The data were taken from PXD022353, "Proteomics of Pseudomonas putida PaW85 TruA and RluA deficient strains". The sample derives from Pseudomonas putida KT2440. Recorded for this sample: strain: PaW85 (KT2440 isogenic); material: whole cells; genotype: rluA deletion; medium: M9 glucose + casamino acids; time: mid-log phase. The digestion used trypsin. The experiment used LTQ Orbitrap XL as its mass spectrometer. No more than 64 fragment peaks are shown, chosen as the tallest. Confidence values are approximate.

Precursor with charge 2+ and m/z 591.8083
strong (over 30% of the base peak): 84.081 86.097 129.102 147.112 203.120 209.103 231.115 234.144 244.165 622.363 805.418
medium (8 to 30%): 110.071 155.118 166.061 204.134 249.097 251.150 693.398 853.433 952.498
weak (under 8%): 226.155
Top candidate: VMVC[+57.0215]APGLAHK (0.99)
PTMs: carbamidomethylation on C4 | Calculated monoisotopic mass: 1181.6049 Da | Precursor error: -2.4 ppm | Backbone bonds with an ion: 5 of 10 | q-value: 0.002 | Species: Pseudomonas putida | Stretches of unproven order: V1-M2, P6-H10
Ions assigned: {"immonium K-NH3": 84.081, "immonium L/I": 86.097, "immonium H": 110.071, "y1-H2O": 129.102, "y1": 147.112, "a2": 203.120, "int(AH)": 209.103, "b2": 231.115, "y6": 622.363, "y7": 693.398, "y8": 853.433, "y9": 952.498}